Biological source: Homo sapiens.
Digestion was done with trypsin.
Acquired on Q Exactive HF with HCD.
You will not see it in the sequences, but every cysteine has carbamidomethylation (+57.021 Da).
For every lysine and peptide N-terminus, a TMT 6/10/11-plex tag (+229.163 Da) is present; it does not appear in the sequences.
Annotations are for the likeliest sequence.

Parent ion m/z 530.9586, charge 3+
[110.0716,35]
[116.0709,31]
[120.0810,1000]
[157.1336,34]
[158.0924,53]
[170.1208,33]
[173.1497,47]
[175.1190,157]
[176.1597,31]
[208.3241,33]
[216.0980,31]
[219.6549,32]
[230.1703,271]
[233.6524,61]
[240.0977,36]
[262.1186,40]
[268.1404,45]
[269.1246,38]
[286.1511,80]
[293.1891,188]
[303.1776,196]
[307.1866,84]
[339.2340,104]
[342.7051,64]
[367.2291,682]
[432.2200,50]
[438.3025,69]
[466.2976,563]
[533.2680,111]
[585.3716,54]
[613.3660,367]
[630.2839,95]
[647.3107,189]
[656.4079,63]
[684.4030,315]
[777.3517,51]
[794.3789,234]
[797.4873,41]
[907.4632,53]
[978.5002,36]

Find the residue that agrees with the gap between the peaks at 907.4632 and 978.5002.
Spacing 71.0370 -> alanine (A), residue mass 71.0371.

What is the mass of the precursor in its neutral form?
(m/z − 1.00728) × 3 = 1589.854 Da.

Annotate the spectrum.
175.1190: y1
303.1776: y2
432.2200: y3
533.2680: y4
647.3107: y5
794.3789: y6
907.4632: y7
978.5002: y8
367.2291: b1
466.2976: b2
233.6524: b2^2
613.3660: b3
307.1866: b3^2
684.4030: b4
342.7051: b4^2
797.4873: b5
158.0924: y1-NH3
286.1511: y2-NH3
630.2839: y5-NH3
777.3517: y6-NH3
339.2340: a1
438.3025: a2
585.3716: a3
656.4079: a4
216.0980: int. NT
262.1186: int. FN
110.0716: imm. H
120.0810: imm. F
230.1703: cleaved tag

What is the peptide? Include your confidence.
HVFAIFNTEQR
Confidence: firm